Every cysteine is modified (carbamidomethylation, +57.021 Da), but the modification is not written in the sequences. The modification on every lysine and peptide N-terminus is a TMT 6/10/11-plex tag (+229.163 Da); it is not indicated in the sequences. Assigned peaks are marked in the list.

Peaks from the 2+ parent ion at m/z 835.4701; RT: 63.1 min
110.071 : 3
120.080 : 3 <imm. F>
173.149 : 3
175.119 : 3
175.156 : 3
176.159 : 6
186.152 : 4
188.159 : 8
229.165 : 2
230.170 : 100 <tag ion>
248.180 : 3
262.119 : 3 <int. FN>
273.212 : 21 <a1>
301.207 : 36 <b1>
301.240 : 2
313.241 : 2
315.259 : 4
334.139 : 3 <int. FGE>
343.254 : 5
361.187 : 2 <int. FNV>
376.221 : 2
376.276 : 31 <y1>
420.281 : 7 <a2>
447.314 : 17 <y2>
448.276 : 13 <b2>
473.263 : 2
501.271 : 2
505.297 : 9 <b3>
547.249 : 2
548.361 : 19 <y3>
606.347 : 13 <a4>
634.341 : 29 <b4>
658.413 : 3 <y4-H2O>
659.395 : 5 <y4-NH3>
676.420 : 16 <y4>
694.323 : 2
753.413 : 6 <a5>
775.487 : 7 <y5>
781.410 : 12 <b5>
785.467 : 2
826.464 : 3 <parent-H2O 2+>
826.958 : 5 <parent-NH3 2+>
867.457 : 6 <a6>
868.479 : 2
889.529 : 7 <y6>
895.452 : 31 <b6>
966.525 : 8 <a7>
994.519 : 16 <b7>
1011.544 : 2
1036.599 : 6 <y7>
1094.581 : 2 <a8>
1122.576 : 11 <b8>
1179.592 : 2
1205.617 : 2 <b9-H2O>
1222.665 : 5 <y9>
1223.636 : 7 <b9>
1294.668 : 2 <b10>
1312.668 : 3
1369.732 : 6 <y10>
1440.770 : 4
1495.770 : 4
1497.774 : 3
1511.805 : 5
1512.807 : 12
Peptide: AFGEFNVQTAK, 0.99
Mods: only the fixed ones
Calculated monoisotopic mass: 1668.9241 Da
Precursor mass error: +0.9 ppm
Matched intensity: 83%
Cleavages seen: 10 of 10
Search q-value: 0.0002
Observed mass: 1668.926 Da
Stretches of unproven order: none

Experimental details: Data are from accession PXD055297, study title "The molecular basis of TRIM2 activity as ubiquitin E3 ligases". Species listed for the study: Homo sapiens and Mus musculus. Proteins were digested with trypsin. Method used for fragmentation: HCD.